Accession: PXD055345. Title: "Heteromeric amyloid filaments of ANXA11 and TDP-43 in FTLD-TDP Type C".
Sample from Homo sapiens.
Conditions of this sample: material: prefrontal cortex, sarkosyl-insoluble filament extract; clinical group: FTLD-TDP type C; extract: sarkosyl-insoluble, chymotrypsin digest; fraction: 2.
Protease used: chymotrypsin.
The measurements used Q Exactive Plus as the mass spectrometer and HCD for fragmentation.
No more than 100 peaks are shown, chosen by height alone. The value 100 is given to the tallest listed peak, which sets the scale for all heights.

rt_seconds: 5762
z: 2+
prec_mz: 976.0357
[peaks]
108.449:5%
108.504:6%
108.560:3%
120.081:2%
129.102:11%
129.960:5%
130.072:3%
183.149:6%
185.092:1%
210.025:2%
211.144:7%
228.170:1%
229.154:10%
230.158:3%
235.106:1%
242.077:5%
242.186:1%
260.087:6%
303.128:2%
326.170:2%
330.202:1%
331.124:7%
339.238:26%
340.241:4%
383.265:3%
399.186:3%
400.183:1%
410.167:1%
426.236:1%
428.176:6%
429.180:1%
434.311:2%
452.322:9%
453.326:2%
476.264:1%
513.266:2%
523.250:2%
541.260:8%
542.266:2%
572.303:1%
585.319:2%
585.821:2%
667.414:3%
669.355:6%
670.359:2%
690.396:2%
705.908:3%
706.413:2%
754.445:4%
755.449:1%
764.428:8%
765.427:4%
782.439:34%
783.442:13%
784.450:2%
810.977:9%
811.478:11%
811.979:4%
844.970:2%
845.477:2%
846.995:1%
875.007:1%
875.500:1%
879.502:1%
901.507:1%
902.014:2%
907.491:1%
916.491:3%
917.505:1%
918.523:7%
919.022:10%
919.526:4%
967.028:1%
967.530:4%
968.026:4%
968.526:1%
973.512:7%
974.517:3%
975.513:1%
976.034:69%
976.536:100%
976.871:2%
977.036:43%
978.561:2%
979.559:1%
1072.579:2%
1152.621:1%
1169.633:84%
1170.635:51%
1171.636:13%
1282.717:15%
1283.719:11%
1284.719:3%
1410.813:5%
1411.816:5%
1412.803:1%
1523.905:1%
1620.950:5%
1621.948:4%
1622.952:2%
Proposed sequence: DSGAPIKIPVGPETLGRIM
Assignment confidence: very strong, 99%
Modifications: none
Protein match: ATP synthase F(1) complex subunit beta, mitochondrial (ATP5F1B, P06576)
Neutral mass: 1950.057 Da
Cleavage: one end was not made by the enzyme
Peak identities: PI-CO internal 183.15, PI internal 211.14, b3-H2O 242.08, IK internal 242.19, b3 260.09, a4 303.13, b4 331.12, PIK internal 339.24, PIK internal isotope 340.24, a5 400.18, b5-H2O 410.17, b5 428.18, b5 isotope 429.18, PIKI internal 452.32, PIKI internal isotope 453.33, y4 476.26, a6 513.27, b6-H2O 523.25, b6 541.26, b6 isotope 542.27, y11^2+ 585.32, y11^2+ isotope 585.82, b7 669.36, b7 isotope 670.36, y6 690.40, y13^2+ 705.91, y13^2+ isotope 706.41, a8 754.45, a8 isotope 755.45, b8-H2O 764.43, b8-H2O isotope 765.43, b8 782.44, b8 isotope 783.44, b8 2nd isotope 784.45, y15^2+ 810.98, y15^2+ isotope 811.48, y15^2+ 2nd isotope 811.98, b17^2+ 844.97, b17^2+ isotope 845.48, y17^2+ 875.01, b18^2+ 901.51, b18^2+ isotope 902.01, y8 916.49, y18^2+ 918.52, y18^2+ isotope 919.02, y18^2+ 2nd isotope 919.53, precursor-H2O^2+ 967.03, precursor-NH3^2+ 967.53, precursor-NH3^2+ isotope 968.03, precursor-NH3^2+ 2nd isotope 968.53, y9 973.51, y9 isotope 974.52, y9 2nd isotope 975.51, precursor^2+ 976.03, precursor^2+ isotope 976.54, precursor^2+ 2nd isotope 977.04, b10 978.56, b10 isotope 979.56, y10 1072.58, y11 1169.63, y11 isotope 1170.64, y11 2nd isotope 1171.64, y12 1282.72, y12 isotope 1283.72, y12 2nd isotope 1284.72, y13 1410.81, y13 isotope 1411.82, y14 1523.91, y15 1620.95, y15 isotope 1621.95, y15 2nd isotope 1622.95